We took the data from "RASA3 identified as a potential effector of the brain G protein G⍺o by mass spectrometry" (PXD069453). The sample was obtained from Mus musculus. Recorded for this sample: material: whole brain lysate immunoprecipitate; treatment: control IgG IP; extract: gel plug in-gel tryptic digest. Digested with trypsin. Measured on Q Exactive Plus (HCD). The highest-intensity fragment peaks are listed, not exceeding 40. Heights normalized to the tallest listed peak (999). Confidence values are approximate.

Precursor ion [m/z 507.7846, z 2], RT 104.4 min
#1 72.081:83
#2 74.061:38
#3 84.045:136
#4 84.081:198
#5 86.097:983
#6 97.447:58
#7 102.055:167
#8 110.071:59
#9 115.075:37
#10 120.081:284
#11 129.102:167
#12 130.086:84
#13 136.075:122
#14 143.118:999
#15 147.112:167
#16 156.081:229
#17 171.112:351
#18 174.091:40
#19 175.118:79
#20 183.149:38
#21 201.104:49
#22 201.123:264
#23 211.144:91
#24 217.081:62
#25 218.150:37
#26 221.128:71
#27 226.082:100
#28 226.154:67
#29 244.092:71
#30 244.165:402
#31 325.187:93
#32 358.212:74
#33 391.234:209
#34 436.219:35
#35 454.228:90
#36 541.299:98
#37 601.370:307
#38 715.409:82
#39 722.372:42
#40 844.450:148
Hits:
1. GLENPLFPK	99%
Modified residues: none; Intensity explained: 79%; Bond coverage: 6 of 8
Interpreted peaks: 147.112 = y1, 244.165 = y2, 391.234 = y3, 601.370 = y5, 715.409 = y6, 358.212 = y6++, 844.450 = y7, 171.112 = b2, 129.102 = y1-H2O, 130.086 = y1-NH3, 226.154 = y2-H2O, 143.118 = a2, 183.149 = int. PL-CO, 211.144 = int. PL, 226.082 = int. EN-H2O, 244.092 = int. EN, 325.187 = int. NPL, 454.228 = int. LENP, 84.045 = imm. E-H2O, 84.081 = imm. K-NH3, 86.097 = imm. L/I, 102.055 = imm. E, 120.081 = imm. F